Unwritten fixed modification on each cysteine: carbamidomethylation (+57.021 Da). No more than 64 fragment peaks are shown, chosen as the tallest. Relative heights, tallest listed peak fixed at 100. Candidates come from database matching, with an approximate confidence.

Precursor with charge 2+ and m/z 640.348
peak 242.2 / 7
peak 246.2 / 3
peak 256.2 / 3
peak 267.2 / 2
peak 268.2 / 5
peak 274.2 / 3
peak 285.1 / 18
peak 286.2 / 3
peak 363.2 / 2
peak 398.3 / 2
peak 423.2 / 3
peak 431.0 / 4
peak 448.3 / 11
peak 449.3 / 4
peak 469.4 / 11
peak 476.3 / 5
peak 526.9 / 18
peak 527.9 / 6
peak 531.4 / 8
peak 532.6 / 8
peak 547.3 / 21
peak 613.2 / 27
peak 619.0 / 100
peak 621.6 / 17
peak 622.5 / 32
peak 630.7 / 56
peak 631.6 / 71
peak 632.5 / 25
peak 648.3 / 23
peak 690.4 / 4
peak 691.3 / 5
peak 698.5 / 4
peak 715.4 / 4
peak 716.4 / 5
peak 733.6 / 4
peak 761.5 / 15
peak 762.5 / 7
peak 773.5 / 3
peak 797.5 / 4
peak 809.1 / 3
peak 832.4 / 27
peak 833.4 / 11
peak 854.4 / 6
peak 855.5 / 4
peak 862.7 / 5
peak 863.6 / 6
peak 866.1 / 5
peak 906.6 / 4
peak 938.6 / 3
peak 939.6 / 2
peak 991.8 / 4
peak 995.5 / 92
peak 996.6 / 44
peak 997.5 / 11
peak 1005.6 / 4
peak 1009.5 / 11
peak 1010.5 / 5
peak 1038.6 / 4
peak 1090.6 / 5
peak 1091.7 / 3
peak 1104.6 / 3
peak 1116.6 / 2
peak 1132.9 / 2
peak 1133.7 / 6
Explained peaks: 246.2 (y2), 267.2 (b2-H2O), 268.2 (b2-NH3), 274.2 (y5++), 285.1 (b2), 448.3 (b3), 449.3 (b3 isotope), 547.3 (y5), 631.6 (parent-H2O++), 648.3 (y6), 715.4 (b6-H2O), 716.4 (b6-NH3), 761.5 (y7), 773.5 (b7-NH3), 832.4 (y8), 833.4 (y8 isotope), 995.5 (y9), 996.6 (y9 isotope), 1116.6 (b10-NH3), 1133.7 (b10)
Proposed peptide: LK(carb)YALTGDEVK (prob. 0.80); or (carb)-LKYALTGDEVK (prob. 0.10)

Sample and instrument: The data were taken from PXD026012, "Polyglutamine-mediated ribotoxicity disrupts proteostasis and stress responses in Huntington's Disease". Species in the dataset: Homo sapiens and Mus musculus. Protein digestion was performed with trypsin. MS2 resolution: low (0.5 m/z tolerance).